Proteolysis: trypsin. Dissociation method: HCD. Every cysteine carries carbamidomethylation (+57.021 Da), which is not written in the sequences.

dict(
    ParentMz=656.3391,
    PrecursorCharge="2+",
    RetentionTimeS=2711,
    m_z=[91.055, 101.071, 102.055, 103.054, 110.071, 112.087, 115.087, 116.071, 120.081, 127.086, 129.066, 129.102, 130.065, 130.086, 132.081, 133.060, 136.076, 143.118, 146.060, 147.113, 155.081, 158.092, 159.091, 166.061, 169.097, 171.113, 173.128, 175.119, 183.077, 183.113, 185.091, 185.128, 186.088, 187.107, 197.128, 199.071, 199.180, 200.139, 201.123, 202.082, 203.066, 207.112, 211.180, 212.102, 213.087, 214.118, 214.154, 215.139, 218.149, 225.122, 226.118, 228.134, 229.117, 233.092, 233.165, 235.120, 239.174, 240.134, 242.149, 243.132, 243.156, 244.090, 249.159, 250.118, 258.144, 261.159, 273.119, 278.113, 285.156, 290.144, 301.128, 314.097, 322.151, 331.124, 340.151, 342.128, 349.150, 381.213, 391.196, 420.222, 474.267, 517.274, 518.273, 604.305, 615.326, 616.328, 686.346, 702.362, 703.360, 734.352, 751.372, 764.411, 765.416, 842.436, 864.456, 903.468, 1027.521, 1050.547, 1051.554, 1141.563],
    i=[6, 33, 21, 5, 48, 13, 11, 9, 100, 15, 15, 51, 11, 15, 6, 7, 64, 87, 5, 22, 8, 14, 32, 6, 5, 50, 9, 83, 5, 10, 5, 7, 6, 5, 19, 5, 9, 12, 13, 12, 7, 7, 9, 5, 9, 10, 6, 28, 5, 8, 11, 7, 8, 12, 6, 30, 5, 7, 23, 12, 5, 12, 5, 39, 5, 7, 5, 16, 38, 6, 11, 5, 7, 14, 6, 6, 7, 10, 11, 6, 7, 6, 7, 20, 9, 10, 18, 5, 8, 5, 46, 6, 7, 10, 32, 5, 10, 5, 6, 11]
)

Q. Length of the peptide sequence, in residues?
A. The peptide has 11 residues.

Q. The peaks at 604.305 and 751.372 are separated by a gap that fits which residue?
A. The spacing of 147.067 matches phenylalanine (F), whose residue mass is 147.068.

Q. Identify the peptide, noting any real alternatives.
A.
1. AVNYLFSNIDR	99%

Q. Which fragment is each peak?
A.
112.087: immonium R-NH3
120.081: immonium F
136.076: immonium Y
143.118: a2
158.092: y1-NH3
171.113: b2
175.119: y1
273.119: y2-NH3
285.156: b3
290.144: y2
349.150: int(FSN)
391.196: int(NYL)
517.274: y4
604.305: y5
734.352: y6-NH3
751.372: y6
864.456: y7
1027.521: y8
1141.563: y9

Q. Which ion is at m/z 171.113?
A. m/z 171.113: b2, the first 2 residues (AV), charge 1+.

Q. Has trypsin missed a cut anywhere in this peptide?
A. No, none.

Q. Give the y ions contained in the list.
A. y1, y2, y4, y5, y6, y7, y8 and y9.